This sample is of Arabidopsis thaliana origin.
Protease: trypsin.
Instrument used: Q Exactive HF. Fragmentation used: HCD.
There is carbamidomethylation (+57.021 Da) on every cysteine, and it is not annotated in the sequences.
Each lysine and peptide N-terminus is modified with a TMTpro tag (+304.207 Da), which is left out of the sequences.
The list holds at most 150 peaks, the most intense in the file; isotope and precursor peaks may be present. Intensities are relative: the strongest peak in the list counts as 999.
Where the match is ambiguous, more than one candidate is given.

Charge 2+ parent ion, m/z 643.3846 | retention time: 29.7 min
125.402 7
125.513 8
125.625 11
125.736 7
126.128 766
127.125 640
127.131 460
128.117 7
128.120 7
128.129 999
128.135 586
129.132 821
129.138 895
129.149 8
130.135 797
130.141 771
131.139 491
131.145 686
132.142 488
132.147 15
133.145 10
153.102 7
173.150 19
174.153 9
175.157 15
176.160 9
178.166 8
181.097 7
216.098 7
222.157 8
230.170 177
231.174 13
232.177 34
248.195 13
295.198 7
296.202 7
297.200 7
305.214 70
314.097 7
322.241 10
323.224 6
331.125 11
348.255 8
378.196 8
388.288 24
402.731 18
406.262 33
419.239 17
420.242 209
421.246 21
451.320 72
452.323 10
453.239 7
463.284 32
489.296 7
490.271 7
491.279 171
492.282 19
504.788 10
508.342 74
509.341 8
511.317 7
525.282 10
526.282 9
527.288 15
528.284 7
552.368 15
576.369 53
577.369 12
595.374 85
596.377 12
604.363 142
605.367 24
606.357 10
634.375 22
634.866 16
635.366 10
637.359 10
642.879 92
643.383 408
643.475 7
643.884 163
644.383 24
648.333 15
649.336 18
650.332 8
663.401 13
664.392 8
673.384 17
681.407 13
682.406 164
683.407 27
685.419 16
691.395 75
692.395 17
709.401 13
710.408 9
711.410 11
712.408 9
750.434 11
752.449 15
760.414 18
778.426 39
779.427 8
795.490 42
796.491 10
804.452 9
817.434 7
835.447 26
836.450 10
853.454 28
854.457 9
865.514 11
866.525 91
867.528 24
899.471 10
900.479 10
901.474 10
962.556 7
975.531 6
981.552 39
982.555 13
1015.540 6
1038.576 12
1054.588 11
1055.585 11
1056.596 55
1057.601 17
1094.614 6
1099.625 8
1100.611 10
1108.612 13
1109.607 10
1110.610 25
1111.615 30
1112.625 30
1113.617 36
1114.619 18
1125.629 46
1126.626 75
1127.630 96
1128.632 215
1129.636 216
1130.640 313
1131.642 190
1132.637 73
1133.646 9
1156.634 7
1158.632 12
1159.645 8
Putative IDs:
#1 DAISSGK (0.99)
Modified residues: only the fixed ones; Chemical formula: C43[13C]14H98N10[15N]4O18; Explained intensity: 80%; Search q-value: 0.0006; Observed mass: 1284.755 Da; Residues whose order the peaks leave open: none
Annotation: reporter ion = 126.128 | reporter ion = 127.125 | reporter ion = 127.131 | reporter ion = 128.129 | reporter ion = 128.135 | reporter ion = 129.132 | reporter ion = 129.138 | reporter ion = 130.135 | reporter ion = 130.141 | reporter ion = 131.139 | reporter ion = 131.145 | reporter ion = 132.142 | reporter ion = 132.147 | reporter ion = 133.145 | tag ion = 305.214 | b1 = 420.242 | b1 iso1 = 421.246 | y1 = 451.320 | y1 iso1 = 452.323 | a2 = 463.284 | b2 = 491.279 | b2 iso1 = 492.282 | y2 = 508.342 | y2 iso1 = 509.341 | a3 = 576.369 | a3 iso1 = 577.369 | y3 = 595.374 | y3 iso1 = 596.377 | b3 = 604.363 | b3 iso1 = 605.367 | p-H2O++ = 634.375 | p-NH3++ = 634.866 | p-NH3++ iso1 = 635.366 | p++ = 643.383 | p++ iso1 = 643.884 | p++ iso2 = 644.383 | a4 = 663.401 | y4-H2O = 664.392 | b4-H2O = 673.384 | y4 = 682.406 | y4 iso1 = 683.407 | b4 = 691.395 | b4 iso1 = 692.395 | a5 = 750.434 | b5-H2O = 760.414 | b5 = 778.426 | b5 iso1 = 779.427 | y5 = 795.490 | y5 iso1 = 796.491 | b6-H2O = 817.434 | b6 = 835.447 | b6 iso1 = 836.450 | y6 = 866.525 | y6 iso1 = 867.528